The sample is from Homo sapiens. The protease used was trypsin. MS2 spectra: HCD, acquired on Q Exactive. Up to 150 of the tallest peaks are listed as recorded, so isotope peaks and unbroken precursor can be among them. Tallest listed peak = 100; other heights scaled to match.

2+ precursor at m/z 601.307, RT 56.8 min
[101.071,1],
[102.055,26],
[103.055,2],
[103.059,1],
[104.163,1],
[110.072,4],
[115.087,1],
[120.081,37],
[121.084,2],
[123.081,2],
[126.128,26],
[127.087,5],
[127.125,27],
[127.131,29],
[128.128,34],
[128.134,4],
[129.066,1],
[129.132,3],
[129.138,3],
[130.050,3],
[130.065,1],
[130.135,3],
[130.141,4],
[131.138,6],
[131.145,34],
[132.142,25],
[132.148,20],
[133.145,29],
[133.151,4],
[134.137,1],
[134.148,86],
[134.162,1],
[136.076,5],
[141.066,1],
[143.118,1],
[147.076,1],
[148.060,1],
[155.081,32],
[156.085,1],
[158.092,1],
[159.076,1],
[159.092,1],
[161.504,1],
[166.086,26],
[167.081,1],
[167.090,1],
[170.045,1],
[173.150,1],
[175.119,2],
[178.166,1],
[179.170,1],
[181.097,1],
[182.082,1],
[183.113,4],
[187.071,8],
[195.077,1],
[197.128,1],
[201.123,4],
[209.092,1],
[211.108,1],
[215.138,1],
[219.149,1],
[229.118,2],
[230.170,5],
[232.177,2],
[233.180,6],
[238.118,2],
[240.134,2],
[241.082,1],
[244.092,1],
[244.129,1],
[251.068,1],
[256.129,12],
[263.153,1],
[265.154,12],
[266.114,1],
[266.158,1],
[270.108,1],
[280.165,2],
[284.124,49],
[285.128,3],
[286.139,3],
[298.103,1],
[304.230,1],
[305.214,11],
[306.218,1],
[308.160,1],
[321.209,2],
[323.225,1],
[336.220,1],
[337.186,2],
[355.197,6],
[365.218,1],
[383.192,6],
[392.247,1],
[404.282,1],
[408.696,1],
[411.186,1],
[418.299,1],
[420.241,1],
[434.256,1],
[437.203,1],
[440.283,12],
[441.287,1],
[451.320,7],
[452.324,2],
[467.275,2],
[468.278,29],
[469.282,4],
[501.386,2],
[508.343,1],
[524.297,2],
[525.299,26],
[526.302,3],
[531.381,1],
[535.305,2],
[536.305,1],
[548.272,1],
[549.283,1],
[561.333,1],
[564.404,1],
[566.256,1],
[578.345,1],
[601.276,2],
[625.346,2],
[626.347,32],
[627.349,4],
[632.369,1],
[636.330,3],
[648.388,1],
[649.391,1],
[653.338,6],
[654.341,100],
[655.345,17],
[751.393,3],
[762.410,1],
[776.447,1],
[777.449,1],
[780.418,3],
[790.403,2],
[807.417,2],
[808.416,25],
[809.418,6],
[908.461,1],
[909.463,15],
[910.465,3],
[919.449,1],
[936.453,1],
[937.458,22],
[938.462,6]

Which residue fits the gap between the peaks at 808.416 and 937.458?
Peak-to-peak difference 129.042; matches glutamate (E), residue mass 129.043.

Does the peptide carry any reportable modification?
Yes, report a TMTpro tag on the N-terminus.

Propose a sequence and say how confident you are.
(+304.21)-YGEPGEVF
Conf.: 0.99

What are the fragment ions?
102.055 = imm E; 103.059 = imm E iso1; 120.081 = imm F; 121.084 = imm F iso1; 126.128 = reporter ion; 127.087 = PG-CO internal; 127.125 = reporter ion; 127.131 = reporter ion; 128.128 = reporter ion; 128.134 = reporter ion; 129.132 = reporter ion; 129.138 = reporter ion; 130.135 = reporter ion; 130.141 = reporter ion; 131.138 = reporter ion; 131.145 = reporter ion; 132.142 = reporter ion; 132.148 = reporter ion; 133.145 = reporter ion; 133.151 = reporter ion; 134.148 = reporter ion; 136.076 = imm Y; 155.081 = PG internal; 156.085 = PG internal iso1; 159.076 = GE-CO internal; 166.086 = y1+; 167.090 = y1+ iso1; 187.071 = GE internal; 201.123 = EV-CO internal; 211.108 = EV-H2O internal; 229.118 = EV internal; 265.154 = y2+; 266.114 = GEP-H2O internal; 266.158 = y2+ iso1; 284.124 = GEP internal; 285.128 = GEP internal iso1; 286.139 = GEV internal; 305.214 = tag ion; 306.218 = tag ion iso1; 383.192 = PGEV internal; 440.283 = a1+; 441.287 = a1+ iso1; 468.278 = b1+; 469.282 = b1+ iso1; 525.299 = b2+; 526.302 = b2+ iso1; 548.272 = y5+; 626.347 = a3+; 627.349 = a3+ iso1; 636.330 = b3-H2O+; 654.341 = b3+; 655.345 = b3+ iso1; 751.393 = b4+; 780.418 = a5+; 790.403 = b5-H2O+; 808.416 = b5+; 809.418 = b5+ iso1; 909.463 = a6+; 910.465 = a6+ iso1; 919.449 = b6-H2O+; 937.458 = b6+; 938.462 = b6+ iso1

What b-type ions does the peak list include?
b1, b2, b3, b4, b5 and b6.

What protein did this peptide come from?
Splicing factor, proline- and glutamine-rich (SFPQ, P23246), residues 320 to 327.

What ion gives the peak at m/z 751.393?
The peak at m/z 751.393 is the ion b4+, which here means the first 4 residues (YGEP), charge 1+.